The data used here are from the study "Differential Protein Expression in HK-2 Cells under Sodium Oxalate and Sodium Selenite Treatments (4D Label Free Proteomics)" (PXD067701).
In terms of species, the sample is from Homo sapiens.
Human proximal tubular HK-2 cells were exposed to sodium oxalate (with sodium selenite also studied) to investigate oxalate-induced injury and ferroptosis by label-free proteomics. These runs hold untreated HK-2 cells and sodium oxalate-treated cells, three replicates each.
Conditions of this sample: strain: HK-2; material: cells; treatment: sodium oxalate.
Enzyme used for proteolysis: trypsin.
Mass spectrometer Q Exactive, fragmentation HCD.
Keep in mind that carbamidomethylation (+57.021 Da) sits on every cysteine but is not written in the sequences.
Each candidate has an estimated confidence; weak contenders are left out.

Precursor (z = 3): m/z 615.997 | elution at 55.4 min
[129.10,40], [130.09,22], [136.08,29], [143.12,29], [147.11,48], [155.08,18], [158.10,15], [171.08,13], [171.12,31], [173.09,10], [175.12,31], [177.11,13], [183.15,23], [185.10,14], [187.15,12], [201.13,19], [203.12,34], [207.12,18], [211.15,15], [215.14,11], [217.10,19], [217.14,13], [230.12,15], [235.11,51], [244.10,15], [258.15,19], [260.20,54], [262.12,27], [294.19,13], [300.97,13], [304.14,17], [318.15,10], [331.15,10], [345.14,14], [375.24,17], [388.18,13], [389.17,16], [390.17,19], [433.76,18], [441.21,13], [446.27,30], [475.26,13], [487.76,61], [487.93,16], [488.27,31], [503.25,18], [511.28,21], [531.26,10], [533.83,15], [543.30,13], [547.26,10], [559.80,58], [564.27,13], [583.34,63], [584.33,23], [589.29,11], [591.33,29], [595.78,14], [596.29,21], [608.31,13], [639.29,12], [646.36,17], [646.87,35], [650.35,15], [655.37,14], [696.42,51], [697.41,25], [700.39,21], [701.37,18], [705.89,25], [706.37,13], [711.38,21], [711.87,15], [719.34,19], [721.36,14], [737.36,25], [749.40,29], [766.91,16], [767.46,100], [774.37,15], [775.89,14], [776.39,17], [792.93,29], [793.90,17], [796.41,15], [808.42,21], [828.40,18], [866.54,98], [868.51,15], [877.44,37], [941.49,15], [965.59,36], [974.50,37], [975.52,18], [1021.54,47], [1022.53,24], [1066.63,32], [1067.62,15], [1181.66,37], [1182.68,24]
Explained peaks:
m/z 767.46: y7
m/z 866.54: y8
m/z 583.34: y5
m/z 696.42: y6
m/z 1181.66: y11
m/z 965.59: y9
m/z 1066.63: y10
m/z 175.12: y1
m/z 446.27: y4
m/z 749.40: y14++
m/z 591.33: y11++
m/z 792.93: y15++
m/z 262.12: b3
m/z 705.89: y13++
m/z 433.76: y8++
m/z 375.24: y3
m/z 646.36: y12-H2O++
m/z 345.14: internal TQD
m/z 655.37: y12++
m/z 331.15: b4-H2O
Rank 1: GGFSSTQDTVVALHALSR (confidence 0.99)
Formula: C79H128N24O27 | Calculated mass: 1844.9381 Da | Intensity explained: 30% | Backbone bonds with an ion: 14 of 17 | Specificity: one end was not made by the enzyme | Residues the ladder does not order: G1-F3, L16-S17